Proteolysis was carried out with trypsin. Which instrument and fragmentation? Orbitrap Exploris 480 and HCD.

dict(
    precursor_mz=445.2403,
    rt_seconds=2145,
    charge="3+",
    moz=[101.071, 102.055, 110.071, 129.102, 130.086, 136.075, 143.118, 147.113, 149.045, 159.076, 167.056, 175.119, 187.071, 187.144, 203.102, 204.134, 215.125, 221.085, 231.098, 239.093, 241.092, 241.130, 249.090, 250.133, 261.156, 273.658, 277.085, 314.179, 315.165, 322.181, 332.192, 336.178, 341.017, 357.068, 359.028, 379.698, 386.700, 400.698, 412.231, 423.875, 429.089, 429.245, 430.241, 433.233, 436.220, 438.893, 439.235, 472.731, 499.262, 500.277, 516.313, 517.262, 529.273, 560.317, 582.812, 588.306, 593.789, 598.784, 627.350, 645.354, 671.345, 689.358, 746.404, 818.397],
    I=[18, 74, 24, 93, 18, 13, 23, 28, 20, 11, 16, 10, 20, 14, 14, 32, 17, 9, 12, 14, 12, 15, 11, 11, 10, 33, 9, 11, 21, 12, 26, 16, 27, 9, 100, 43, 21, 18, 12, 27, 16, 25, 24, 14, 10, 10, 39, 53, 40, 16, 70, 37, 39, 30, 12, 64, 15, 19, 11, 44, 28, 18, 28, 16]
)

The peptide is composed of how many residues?
13 residues in total.

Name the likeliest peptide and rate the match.
  RATTSATEALQGK	high

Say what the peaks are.
| m/z | ion |
|---|---|
| 147.113 | y(1) |
| 204.134 | y(2) |
| 332.192 | y(3) |
| 516.313 | y(5) |
| 645.354 | y(6) |
| 746.404 | y(7) |
| 430.241 | b(4) |
| 588.306 | b(6) |
| 689.358 | b(7) |
| 818.397 | b(8) |
| 129.102 | y(1)-H2O |
| 130.086 | y(1)-NH3 |
| 315.165 | y(3)-NH3 |
| 627.350 | y(6)-H2O |
| 314.179 | y(6)-H2O^2 |
| 412.231 | b(4)-H2O |
| 499.262 | b(5)-H2O |
| 250.133 | b(5)-H2O^2 |
| 671.345 | b(7)-H2O |
| 336.178 | b(7)-H2O^2 |
| 400.698 | b(8)-H2O^2 |
| 436.220 | b(9)-H2O^2 |
| 560.317 | a(6) |
| 439.235 | precursor-H2O^3 |
| 101.071 | Q immonium |
| 102.055 | E immonium |

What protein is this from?
TonB-dependent receptor (DWW10_01925, A0A412YLQ0, Bacteroides intestinalis), residues 141 to 153 (not unique: other genes encoding it, 3).

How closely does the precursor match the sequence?
By calculation the m/z is 445.2405, which means an error of -0.5 ppm.

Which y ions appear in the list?
y1, y2, y3, y5, y6 and y7.

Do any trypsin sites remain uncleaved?
The chain stayed uncut after R1, which makes 1.